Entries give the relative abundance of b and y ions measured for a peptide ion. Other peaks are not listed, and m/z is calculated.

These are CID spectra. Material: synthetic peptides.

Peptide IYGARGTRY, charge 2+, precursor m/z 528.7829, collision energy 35
182.081 / 108 (y1)
277.155 / 231 (b2)
281.161 / 15 (b5 2+)
309.672 / 31 (b6 2+)
326.680 / 31 (y5 2+)
334.176 / 108 (b3)
338.182 / 62 (y2)
360.195 / 15 (b7 2+)
362.198 / 46 (y6 2+)
390.709 / 261 (y7 2+)
405.213 / 31 (b4)
438.246 / 1000 (b8 2+)
439.230 / 539 (y3)
472.241 / 169 (y8 2+)
496.251 / 523 (y4)
561.314 / 200 (b5)
618.336 / 46 (b6)
652.353 / 15 (y5)
719.383 / 108 (b7)
780.411 / 46 (y7)
875.485 / 46 (b8)

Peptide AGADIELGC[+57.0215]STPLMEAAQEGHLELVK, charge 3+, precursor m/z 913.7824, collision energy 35
315.130 / 20 (b4)
428.214 / 40 (b5)
488.308 / 10 (y4)
557.257 / 60 (b6)
601.392 / 10 (y5)
670.341 / 140 (b7)
727.362 / 40 (b8)
795.472 / 30 (y7)
832.937 / 110 (y15 2+)
883.461 / 100 (y16 2+)
887.393 / 40 (b9)
924.515 / 20 (y8)
926.977 / 80 (y17 2+)
974.425 / 10 (b10)
1006.993 / 270 (y18 2+)
1035.503 / 1000 (y19 2+)
1052.573 / 20 (y9)
1092.045 / 480 (y20 2+)
1123.611 / 20 (y10)
1156.567 / 450 (y21 2+)
1194.648 / 10 (y11)
1213.109 / 80 (y22 2+)
1270.622 / 20 (y23 2+)
1297.117 / 10 (b25 2+)

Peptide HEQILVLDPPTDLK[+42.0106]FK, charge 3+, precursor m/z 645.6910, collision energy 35
294.181 / 20 (y2)
311.171 / 30 (b5 2+)
360.706 / 120 (b6 2+)
397.226 / 60 (y6 2+)
417.248 / 150 (b7 2+)
445.753 / 30 (y7 2+)
464.287 / 20 (y3)
474.761 / 40 (b8 2+)
494.279 / 1000 (y8 2+)
508.251 / 40 (b4)
523.287 / 90 (b9 2+)
551.793 / 220 (y9 2+)
571.814 / 10 (b10 2+)
577.371 / 10 (y4)
608.335 / 130 (y10 2+)
621.336 / 160 (b5)
622.338 / 60 (b11 2+)
657.869 / 10 (y11 2+)
720.404 / 380 (b6)
736.393 / 20 (b13 2+)
770.953 / 200 (y13 2+)
821.446 / 60 (b14 2+)
833.488 / 100 (b7)
834.982 / 10 (y14 2+)
890.498 / 110 (y7)
894.980 / 70 (b15 2+)
948.515 / 580 (b8)
987.551 / 320 (y8)
1102.578 / 100 (y9)
1215.662 / 10 (y10)

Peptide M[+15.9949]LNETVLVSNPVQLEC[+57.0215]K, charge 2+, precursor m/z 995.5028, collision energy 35
307.143 / 30 (y2)
375.170 / 10 (b3)
436.186 / 40 (y3)
504.212 / 50 (b4)
549.270 / 110 (y4)
587.300 / 30 (y10 2+)
605.260 / 30 (b5)
677.329 / 90 (y5)
704.328 / 80 (b6)
776.397 / 10 (y6)
808.422 / 20 (y14 2+)
817.412 / 130 (b7)
865.443 / 20 (y15 2+)
873.450 / 370 (y7)
916.481 / 290 (b8)
987.493 / 240 (y8)
1003.513 / 20 (b9)
1074.525 / 1000 (y9)
1117.556 / 60 (b10)
1173.593 / 360 (y10)
1286.677 / 430 (y11)
1313.677 / 50 (b12)
1385.746 / 80 (y12)
1441.736 / 60 (b13)
1486.793 / 50 (y13)
1554.820 / 60 (b14)
1615.836 / 30 (y14)
1683.862 / 50 (b15)
1843.893 / 10 (b16)

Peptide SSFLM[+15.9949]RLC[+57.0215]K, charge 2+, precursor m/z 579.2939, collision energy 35
175.071 / 20 (b2)
307.143 / 240 (y2)
322.140 / 140 (b3)
369.684 / 1000 (b6 2+)
418.728 / 110 (y6 2+)
420.228 / 80 (y3)
426.226 / 20 (b7 2+)
435.224 / 120 (b4)
492.262 / 470 (y7 2+)
506.241 / 30 (b8 2+)
535.778 / 160 (y8 2+)
723.364 / 280 (y5)
738.360 / 110 (b6)
836.448 / 220 (y6)
851.444 / 400 (b7)
983.516 / 70 (y7)
1011.475 / 290 (b8)

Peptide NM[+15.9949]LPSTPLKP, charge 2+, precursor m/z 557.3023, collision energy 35
244.166 / 133 (y2)
262.086 / 400 (b2)
357.250 / 67 (y3)
370.221 / 300 (y7 2+)
375.170 / 567 (b3)
426.763 / 333 (y8 2+)
454.302 / 400 (y4)
472.222 / 400 (b4)
499.771 / 1000 (b9 2+)
500.281 / 533 (y9 2+)
642.382 / 200 (y6)
660.302 / 133 (b6)
739.435 / 900 (y7)
852.519 / 533 (y8)
870.439 / 367 (b8)
998.534 / 433 (b9)
999.554 / 167 (y9)